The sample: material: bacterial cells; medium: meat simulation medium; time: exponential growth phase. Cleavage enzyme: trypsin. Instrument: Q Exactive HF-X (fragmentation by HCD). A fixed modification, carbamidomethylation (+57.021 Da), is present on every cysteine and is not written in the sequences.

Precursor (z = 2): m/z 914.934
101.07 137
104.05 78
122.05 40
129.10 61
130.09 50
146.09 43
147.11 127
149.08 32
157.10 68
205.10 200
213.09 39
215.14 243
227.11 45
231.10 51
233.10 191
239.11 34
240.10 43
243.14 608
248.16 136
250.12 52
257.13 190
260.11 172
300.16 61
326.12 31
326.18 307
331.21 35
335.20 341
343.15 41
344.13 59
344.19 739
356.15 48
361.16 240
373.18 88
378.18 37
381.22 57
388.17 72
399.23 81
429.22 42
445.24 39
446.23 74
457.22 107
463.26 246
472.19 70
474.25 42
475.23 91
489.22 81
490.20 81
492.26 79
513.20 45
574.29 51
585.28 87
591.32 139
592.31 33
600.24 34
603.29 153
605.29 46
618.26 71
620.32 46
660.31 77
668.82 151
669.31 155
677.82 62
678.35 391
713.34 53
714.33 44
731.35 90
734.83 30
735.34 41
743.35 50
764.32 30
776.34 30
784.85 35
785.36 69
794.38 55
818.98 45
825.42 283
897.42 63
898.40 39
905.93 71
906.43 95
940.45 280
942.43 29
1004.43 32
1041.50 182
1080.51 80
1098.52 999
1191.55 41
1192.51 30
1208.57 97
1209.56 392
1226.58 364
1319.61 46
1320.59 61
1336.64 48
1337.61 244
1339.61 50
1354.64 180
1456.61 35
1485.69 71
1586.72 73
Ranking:
#1 IETMQQGTDFSQQSTK 0.99
PTMs: none; Chemical formula: C75H121N21O30S; Monoisotopic mass: 1827.8309 Da; Share of listed intensity explained: 82%; Backbone bonds with an ion: 14 of 15
What each peak is:
* 1098.52 = y10
* 344.19 = b3
* 243.14 = b2
* 1209.56 = y11-17
* 678.35 = y6
* 1226.58 = y11
* 335.20 = y3
* 326.18 = b3-18
* 825.42 = y7
* 940.45 = y8
* 463.26 = y4
* 1337.61 = y12-17
* 215.14 = a2
* 361.16 = TMQ internal
* 205.10 = TM-28 internal
* 233.10 = TM internal
* 257.13 = QQ internal
* 1041.50 = y9
* 1354.64 = y12
* 260.11 = MQ internal
* 669.31 = y12-17^2
* 603.29 = b5
* 668.82 = y12-18^2
* 591.32 = y5
* 101.07 = imm(Q)
* 248.16 = y2
* 147.11 = y1
* 457.22 = b4-18
* 1208.57 = y11-18
* 906.43 = precursor-17^2
* 475.23 = b4
* 731.35 = b6
* 585.28 = b5-18
* 489.22 = TMQQ internal
* 490.20 = ETMQ internal
* 1080.51 = y10-18
* 104.05 = imm(M)
* 446.23 = y4-17
* 1586.72 = y14
* 388.17 = MQQ internal
* 1485.69 = y13
* 905.93 = precursor-18^2
* 785.36 = y14-17^2
* 677.82 = y12^2
* 129.10 = y1-18
* 713.34 = b6-18
* 574.29 = y5-17
* 231.10 = ET internal
* 130.09 = y1-17
* 743.35 = y13^2
* 1336.64 = y12-18
* 213.09 = ET-18 internal
* 445.24 = y4-18
* 734.83 = y13-17^2